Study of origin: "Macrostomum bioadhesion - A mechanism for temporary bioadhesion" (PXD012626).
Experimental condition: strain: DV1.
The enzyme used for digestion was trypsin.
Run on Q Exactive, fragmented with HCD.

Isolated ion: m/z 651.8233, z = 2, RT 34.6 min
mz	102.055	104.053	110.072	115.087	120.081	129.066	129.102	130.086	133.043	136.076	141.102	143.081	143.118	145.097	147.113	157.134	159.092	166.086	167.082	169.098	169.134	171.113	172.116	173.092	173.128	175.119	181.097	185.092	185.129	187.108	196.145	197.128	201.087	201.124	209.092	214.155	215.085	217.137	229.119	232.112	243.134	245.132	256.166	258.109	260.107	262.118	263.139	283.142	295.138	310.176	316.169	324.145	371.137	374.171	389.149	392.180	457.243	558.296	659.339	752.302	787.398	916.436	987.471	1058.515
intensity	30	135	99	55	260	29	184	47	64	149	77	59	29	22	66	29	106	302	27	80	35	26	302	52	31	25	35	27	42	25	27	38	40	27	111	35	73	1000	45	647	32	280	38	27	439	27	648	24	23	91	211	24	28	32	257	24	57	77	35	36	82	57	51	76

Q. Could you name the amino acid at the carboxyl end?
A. That is lysine (K).

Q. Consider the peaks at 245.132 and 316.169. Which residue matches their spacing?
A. The gap is 71.037, which matches alanine (A), residue mass 71.037.

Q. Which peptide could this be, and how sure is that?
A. MLAAEGATTFYK
Estimated confidence: 0.99
Alternatives: none

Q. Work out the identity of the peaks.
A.
102.06 → imm. E
104.05 → imm. M
120.08 → imm. F
129.10 → y1-H2O
130.09 → y1-NH3
136.08 → imm. Y
147.11 → y1
217.14 → a2
245.13 → b2
256.17 → internal-LAA
258.11 → internal-AEG
310.18 → y2
316.17 → b3
457.24 → y3
558.30 → y4
659.34 → y5
787.40 → y7
916.44 → y8
987.47 → y9
1058.52 → y10

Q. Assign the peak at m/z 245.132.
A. m/z 245.132 corresponds to b2, i.e. the first 2 residues (ML), charge 1+.

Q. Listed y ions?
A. y1, y2, y3, y4, y5, y7, y8, y9 and y10.